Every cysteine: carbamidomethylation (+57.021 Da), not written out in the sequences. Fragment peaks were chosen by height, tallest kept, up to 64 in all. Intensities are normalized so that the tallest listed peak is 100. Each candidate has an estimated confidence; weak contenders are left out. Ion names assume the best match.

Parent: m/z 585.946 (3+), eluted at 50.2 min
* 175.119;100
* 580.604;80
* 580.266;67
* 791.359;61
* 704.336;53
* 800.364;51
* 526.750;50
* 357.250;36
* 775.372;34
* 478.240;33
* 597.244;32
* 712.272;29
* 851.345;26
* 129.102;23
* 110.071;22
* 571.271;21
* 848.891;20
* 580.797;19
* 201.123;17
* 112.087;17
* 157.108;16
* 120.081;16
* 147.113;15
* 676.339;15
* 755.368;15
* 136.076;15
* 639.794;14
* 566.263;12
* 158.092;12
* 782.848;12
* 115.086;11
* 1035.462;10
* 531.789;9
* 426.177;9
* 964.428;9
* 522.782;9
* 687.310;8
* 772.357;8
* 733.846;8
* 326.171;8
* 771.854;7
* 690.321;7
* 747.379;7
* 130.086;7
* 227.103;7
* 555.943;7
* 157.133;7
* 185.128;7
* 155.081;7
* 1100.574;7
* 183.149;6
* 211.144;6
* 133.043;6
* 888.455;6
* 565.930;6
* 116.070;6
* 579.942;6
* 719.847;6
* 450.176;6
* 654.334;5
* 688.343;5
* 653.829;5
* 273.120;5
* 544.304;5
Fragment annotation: 112.087 = imm(R-NH3), 120.081 = imm(F), 133.043 = imm(C(cam)), 136.076 = imm(Y), 157.108 = y1-H2O+, 157.133 = internal-AI-CO, 158.092 = y1-NH3+, 175.119 = y1+, 185.128 = internal-AI, 227.103 = internal-PE, 273.120 = y2-NH3+, 426.177 = y6-NH3++, 450.176 = y3+, 478.240 = b4+, 522.782 = b9++, 526.750 = y8++, 579.942 = p-H2O+++, 580.266 = p-NH3+++, 580.604 = p-NH3+++ isotope, 597.244 = y4+, 639.794 = y10++, 653.829 = b11++, 654.334 = b11++ isotope, 676.339 = a6+, 687.310 = b6-NH3+, 690.321 = y11++, 704.336 = b6+, 712.272 = y5+, 733.846 = b12++, 747.379 = a7+, 771.854 = y12++, 772.357 = y12++ isotope, 775.372 = b7+, 782.848 = b13-NH3++, 791.359 = b13++, 800.364 = y13++, 851.345 = y6-NH3+, 888.455 = b8+, 964.428 = y7-NH3+, 1035.462 = y8-NH3+
Match: RGYTPEAIRDFCDR
Confidence in the match: 99%
Could also be: -
Mods: only the fixed ones | Backbone bonds with an ion: 12 of 13 | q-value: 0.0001 | Source protein: Glutamine--tRNA ligase (glnS, A0A857DLR3) | Residues: 306-319 | Precursor neutral mass: 1754.816 Da

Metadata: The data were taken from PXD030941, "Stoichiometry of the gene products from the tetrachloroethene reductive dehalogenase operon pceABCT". Species sampled: Dehalobacter restrictus. The digesting enzyme was trypsin. The peptide ions were fragmented by HCD; the mass spectrometer was Orbitrap Exploris 480.